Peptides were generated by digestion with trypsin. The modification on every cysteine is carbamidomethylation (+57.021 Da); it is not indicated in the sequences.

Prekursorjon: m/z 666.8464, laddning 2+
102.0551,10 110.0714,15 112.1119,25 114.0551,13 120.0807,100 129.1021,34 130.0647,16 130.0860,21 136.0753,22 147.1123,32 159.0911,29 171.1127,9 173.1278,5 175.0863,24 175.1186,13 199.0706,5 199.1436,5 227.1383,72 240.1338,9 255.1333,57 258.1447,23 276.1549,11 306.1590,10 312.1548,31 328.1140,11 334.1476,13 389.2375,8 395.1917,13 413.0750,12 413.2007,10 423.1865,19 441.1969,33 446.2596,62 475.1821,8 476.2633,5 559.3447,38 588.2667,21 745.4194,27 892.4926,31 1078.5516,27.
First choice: (+26.02)-LDGEFWLGLEK [high]
Monoisotopic mass: 1331.6762 Da; Intensity explained: 79%; Cleavages seen: 9 of 10; Residues whose order the peaks leave open: L1-D2
Interpreted peaks:
| m/z | ion |
|---|---|
| 120.08 | immonium F |
| 227.14 | a2 |
| 446.26 | y4 |
| 255.13 | b2 |
| 559.34 | y5 |
| 129.10 | y1-18 |
| 441.20 | b4 |
| 147.11 | y1 |
| 892.49 | y7 |
| 312.15 | b3 |
| 159.09 | immonium W |
| 745.42 | y6 |
| 1078.55 | y9 |
| 112.11 | a1 |
| 258.14 | y2-18 |
| 588.27 | b5 |
| 130.09 | y1-17 |
| 423.19 | b4-18 |
| 276.15 | y2 |
| 413.20 | a4 |
| 102.06 | immonium E |
| 171.11 | internal-LG |
| 389.24 | y3 |